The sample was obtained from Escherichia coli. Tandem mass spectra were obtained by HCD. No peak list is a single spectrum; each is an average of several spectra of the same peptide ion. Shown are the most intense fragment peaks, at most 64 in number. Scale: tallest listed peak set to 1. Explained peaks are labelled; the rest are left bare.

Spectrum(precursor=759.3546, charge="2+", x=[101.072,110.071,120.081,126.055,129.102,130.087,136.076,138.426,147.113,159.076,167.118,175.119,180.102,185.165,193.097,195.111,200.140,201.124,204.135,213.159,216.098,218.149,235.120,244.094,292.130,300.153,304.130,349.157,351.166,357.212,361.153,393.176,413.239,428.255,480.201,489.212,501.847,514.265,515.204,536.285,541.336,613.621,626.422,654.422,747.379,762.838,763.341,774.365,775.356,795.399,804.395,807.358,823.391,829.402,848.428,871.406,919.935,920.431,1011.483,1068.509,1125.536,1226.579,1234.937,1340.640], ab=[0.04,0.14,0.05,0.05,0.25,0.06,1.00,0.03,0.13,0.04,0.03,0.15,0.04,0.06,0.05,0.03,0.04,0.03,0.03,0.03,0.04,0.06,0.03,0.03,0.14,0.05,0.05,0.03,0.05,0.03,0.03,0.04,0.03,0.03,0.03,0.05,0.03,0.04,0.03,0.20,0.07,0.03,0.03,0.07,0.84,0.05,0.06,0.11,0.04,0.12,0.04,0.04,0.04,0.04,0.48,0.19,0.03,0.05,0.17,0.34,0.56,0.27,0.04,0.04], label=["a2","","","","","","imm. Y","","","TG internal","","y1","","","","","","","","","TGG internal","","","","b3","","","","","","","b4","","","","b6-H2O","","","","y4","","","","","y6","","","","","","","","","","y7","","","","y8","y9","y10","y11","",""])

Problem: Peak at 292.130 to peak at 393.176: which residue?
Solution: The step is 101.046; threonine (T) has residue mass 101.048 and matches it.

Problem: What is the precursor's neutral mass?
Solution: That works out to 1516.695 Da: (m/z − 1.00728) × 2.

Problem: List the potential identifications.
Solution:
1. AGYTGGYTPNPTYR (0.99)

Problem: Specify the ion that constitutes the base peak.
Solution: The annotation at m/z 136.076 is imm. Y, which stands for the immonium ion of tyrosine.

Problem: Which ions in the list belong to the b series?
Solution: b3 and b4.